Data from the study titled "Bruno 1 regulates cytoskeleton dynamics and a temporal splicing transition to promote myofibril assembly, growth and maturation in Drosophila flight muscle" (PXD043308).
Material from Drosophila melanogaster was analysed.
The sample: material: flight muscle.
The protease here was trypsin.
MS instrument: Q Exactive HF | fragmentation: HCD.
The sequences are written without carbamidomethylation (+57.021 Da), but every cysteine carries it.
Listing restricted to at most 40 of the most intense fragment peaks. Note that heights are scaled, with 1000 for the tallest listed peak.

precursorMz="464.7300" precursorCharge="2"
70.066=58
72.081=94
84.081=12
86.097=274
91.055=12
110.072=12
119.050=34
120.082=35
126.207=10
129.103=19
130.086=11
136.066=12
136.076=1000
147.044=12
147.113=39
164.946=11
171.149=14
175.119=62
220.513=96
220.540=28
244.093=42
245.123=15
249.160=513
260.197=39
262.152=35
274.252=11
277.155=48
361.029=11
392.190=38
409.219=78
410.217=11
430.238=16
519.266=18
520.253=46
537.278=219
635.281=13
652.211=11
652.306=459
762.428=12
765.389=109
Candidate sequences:
1) YLDQFSR - almost certain, 99%
PTMs: none
Precursor error: +0.4 ppm
Bonds covered: 6 of 6
Stretches of unproven order: none
Interpreted peaks:
* 86.097 = imm. L/I
* 120.082 = imm. F
* 136.076 = imm. Y
* 175.119 = y1
* 244.093 = internal DQ
* 245.123 = y2-NH3
* 249.160 = a2
* 262.152 = y2
* 277.155 = b2
* 392.190 = y3-NH3
* 409.219 = y3
* 519.266 = y4-H2O
* 520.253 = y4-NH3
* 537.278 = y4
* 635.281 = y5-NH3
* 652.306 = y5
* 765.389 = y6